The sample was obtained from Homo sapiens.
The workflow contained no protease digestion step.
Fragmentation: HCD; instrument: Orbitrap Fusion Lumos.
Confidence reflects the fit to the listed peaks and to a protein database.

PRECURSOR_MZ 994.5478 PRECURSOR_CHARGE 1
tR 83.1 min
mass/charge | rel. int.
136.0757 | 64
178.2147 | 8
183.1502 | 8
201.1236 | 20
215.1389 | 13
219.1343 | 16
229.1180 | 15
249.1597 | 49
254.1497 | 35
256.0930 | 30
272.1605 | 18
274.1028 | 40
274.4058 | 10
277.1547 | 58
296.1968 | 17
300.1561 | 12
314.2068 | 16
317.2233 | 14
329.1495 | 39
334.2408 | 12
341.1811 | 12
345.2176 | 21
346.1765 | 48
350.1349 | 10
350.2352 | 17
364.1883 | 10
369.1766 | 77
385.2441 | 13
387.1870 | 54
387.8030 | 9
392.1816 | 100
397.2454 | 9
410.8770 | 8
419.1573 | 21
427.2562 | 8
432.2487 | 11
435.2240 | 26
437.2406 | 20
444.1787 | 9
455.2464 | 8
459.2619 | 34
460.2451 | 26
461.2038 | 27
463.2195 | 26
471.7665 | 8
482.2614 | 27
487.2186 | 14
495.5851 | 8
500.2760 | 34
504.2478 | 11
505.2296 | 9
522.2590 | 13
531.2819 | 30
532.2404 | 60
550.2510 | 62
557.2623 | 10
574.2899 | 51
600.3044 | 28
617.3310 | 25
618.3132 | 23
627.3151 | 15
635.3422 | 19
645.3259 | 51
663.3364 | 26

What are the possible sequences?
YLDASLITV, probability 99%

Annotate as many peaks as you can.
y2 (219.1343) | b2 (277.1547) | b3 (392.1816) | b4 (463.2195) | b5 (550.2510) | b6 (663.3364) | y2-H2O (201.1236) | y3-H2O (314.2068) | b5-H2O (532.2404) | b6-H2O (645.3259) | a2 (249.1597) | a3 (364.1883) | a4 (435.2240) | a5 (522.2590) | a6 (635.3422) | int ASL-H2O (254.1497) | int DAS-H2O (256.0930) | int ASL (272.1605) | int DAS (274.1028) | int LDA (300.1561) | int ASLI (385.2441) | int LDAS (387.1870) | Imm-Y (136.0757)